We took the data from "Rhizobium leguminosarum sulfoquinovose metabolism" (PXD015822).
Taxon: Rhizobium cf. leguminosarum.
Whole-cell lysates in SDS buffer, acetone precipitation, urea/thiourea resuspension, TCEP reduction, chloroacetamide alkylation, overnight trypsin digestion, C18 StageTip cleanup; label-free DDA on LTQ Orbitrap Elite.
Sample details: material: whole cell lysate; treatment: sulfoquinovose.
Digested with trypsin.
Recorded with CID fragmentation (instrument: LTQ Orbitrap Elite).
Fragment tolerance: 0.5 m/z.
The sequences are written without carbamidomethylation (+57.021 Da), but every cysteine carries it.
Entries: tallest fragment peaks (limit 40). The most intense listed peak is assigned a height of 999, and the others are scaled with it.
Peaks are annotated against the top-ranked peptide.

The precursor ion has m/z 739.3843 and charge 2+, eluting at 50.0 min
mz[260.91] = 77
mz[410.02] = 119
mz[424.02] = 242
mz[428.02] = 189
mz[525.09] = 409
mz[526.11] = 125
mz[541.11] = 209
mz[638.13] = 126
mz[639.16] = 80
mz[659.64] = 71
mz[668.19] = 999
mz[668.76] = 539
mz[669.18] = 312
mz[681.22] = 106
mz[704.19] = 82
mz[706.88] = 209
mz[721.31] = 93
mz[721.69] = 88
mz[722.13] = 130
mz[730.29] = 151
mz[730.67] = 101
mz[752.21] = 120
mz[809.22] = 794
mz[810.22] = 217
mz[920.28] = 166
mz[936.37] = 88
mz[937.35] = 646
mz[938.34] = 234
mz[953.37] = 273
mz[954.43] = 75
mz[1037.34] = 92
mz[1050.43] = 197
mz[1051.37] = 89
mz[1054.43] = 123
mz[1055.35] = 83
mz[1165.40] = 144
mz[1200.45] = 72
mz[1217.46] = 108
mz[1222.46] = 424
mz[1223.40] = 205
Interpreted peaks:
260.91: y2
424.02: y3
525.09: y4
638.13: y5
752.21: y6
809.22: y7
937.35: y8
1050.43: y9
1165.40: y10
1222.46: y11
668.19: y12++
704.19: y13++
428.02: b5
541.11: b6
953.37: b10
1054.43: b11
1217.46: b12
920.28: y8-NH3
410.02: b5-H2O
936.37: b10-NH3
1037.34: b11-NH3
1200.45: b12-NH3
730.29: precursor-H2O++
526.11: y4 iso1
810.22: y7 iso1
938.34: y8 iso1
954.43: b10 iso1
1051.37: y9 iso1
1055.35: b11 iso1
1223.40: y11 iso1
Potential peptides: {"AAIGDIQGNLTYNK": 0.99}
Mods: none
Elemental formula: C64H104N18O22
Share of listed intensity explained: 80%
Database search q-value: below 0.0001
Stretches of unproven order: N13-K14